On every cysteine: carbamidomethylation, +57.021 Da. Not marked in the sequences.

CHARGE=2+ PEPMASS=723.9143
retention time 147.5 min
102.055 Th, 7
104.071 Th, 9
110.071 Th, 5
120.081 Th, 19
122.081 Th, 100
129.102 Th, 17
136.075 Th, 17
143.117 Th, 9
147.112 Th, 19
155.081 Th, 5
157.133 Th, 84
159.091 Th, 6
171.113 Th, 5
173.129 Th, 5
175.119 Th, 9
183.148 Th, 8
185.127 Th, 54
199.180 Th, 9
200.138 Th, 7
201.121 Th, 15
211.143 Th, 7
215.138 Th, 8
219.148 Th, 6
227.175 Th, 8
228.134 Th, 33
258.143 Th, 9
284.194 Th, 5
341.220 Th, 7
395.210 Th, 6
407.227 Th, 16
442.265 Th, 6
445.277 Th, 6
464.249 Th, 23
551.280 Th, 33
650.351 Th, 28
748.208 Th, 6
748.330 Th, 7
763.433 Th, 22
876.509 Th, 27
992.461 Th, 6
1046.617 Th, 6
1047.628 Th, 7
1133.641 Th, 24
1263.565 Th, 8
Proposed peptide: ALESGLLLVSGPYK 0.75
Observed mass: 1445.814 Da
Fragment annotation: 102.055 [imm. E], 129.102 [y1-H2O], 136.075 [imm. Y], 143.117 [internal GL-CO], 147.112 [y1], 155.081 [internal GP], 157.133 [a2], 171.113 [internal GL], 185.127 [b2], 199.180 [internal LL-CO], 227.175 [internal LL], 258.143 [internal SGL], 284.194 [internal GLL], 407.227 [y3], 464.249 [y4], 551.280 [y5], 650.351 [y6], 763.433 [y7], 876.509 [y8], 1046.617 [y10], 1047.628 [y10 isotope], 1133.641 [y11]

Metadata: Experimental condition: organism: marine phytoplankton community (marine metagenome); material: seawater particulate biomass on GFF filter; setting: coastal Antarctic surface ocean, shipboard incubation; treatment: iron + zinc. Protein cleavage by trypsin. Measurements were performed with Orbitrap Fusion as the instrument.